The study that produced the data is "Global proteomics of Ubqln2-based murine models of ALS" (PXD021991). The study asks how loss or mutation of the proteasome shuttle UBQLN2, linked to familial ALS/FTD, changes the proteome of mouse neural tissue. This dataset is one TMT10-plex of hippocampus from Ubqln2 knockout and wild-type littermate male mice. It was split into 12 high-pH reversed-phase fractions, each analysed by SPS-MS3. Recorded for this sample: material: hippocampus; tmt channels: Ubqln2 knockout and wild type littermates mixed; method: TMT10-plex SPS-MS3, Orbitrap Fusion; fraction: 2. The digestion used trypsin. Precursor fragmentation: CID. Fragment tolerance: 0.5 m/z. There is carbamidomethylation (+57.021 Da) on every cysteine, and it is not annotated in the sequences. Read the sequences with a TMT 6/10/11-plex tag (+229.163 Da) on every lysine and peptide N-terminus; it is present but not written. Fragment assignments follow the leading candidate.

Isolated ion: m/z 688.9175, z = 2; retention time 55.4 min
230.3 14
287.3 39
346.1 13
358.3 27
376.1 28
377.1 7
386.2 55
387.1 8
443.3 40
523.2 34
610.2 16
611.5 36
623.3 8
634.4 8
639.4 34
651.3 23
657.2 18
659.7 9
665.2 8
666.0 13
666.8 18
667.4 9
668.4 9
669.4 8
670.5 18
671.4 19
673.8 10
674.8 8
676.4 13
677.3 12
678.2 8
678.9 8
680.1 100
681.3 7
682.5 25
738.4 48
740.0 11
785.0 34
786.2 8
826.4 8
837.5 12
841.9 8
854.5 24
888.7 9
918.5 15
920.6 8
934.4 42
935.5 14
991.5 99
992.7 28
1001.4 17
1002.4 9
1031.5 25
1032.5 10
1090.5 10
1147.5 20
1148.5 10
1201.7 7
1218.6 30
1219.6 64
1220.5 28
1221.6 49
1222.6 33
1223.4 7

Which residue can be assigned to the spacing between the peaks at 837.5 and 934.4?
A residue mass of 97.1, that of proline (P), matches the observed gap of 96.9.

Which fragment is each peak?
y1 +K (376.1) | y2 +F (523.2) | y3 +Q (651.3) | y4 +S (738.4) | y5 +V (837.5) | y6 +P (934.4) | y7 +G (991.5) | y8 +V (1090.5) | b1 +G (287.3) | b2 +V (386.2) | b3 +G (443.3) | b5 +PV (639.4) | b7 +SQ (854.5) | b8 +F (1001.4) | y3-17 (634.4) | a2 or y1-18 (358.3) | precursor-18^2 (680.1) | y1 isotope (377.1) | b2 isotope (387.1) | y6 isotope (935.5) | y7 isotope (992.7) | b8 isotope (1002.4)

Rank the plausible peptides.
GVGPVSQFK
Chance of being right: 99%

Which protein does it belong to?
Rho GTPase-activating protein 21 (Arhgap21, Q6DFV3, Mus musculus), residues 570 to 578.

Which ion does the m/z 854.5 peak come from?
You are looking at b7 at m/z 854.5, which corresponds to the first 7 residues (GVGPVSQ), charge 1+.

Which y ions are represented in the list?
y1, y2, y3, y4, y5, y6, y7 and y8.

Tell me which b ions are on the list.
b1, b2, b3, b5, b7 and b8.